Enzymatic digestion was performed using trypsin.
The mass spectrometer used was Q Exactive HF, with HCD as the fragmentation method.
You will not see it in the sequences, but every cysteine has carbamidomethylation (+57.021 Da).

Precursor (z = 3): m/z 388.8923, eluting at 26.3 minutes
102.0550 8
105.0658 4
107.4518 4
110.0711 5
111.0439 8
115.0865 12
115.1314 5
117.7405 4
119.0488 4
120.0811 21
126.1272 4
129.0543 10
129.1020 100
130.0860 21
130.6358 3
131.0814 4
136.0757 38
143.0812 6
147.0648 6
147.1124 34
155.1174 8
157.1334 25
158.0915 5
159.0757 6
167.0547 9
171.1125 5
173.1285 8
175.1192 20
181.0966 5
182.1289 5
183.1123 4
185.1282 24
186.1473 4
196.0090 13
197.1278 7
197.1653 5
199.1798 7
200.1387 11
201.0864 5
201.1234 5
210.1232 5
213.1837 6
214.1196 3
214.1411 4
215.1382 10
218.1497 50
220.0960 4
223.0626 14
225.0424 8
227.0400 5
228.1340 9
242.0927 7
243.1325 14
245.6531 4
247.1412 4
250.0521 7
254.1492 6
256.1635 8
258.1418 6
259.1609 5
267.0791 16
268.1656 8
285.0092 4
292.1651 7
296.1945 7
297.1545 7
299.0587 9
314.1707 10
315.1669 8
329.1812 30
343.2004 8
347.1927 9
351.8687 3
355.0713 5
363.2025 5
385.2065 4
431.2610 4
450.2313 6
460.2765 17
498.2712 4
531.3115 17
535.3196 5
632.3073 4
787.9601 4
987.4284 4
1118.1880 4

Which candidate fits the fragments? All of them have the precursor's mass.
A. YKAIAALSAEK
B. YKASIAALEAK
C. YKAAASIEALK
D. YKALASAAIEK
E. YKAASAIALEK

Answer: B
Ion types: b and y; matched: 4 for A, 8 for B, 4 for C, 5 for D and 4 for E.

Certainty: near certain, 99%
Explained peaks: imm(E) (102.0550), y1-H2O (129.1020), y1-NH3 (130.0860), imm(Y) (136.0757), y1 (147.1124), y2-H2O (200.1387), y2-NH3 (201.1234), y2 (218.1497), internal IAA (256.1635), b2 (292.1651), internal ALE (314.1707), y3-H2O (329.1812), y3 (347.1927), b3 (363.2025), internal AALE (385.2065), b4 (450.2313), y4 (460.2765), y5 (531.3115)